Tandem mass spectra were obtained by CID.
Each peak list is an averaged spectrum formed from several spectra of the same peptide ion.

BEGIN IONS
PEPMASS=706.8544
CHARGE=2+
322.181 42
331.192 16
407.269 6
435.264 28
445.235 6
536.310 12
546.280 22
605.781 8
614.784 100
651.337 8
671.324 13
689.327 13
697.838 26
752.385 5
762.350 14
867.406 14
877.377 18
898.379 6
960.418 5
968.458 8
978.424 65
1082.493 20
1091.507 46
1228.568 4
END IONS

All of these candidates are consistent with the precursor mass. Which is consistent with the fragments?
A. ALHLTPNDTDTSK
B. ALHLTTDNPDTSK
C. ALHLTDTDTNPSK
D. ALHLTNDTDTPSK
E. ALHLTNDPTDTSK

It's C: ALHLTDTDTNPSK.

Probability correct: 0.99
What each peak is:
- 331.192: y3
- 445.235: y4
- 546.280: y5
- 762.350: y7
- 877.377: y8
- 978.424: y9
- 1091.507: y10
- 1228.568: y11
- 614.784: y11++
- 671.324: y12++
- 322.181: b3
- 435.264: b4
- 536.310: b5
- 651.337: b6
- 752.385: b7
- 867.406: b8
- 968.458: b9
- 1082.493: b10
- 960.418: y9-H2O
- 605.781: y11-H2O++
- 407.269: a4
- 697.838: p-H2O++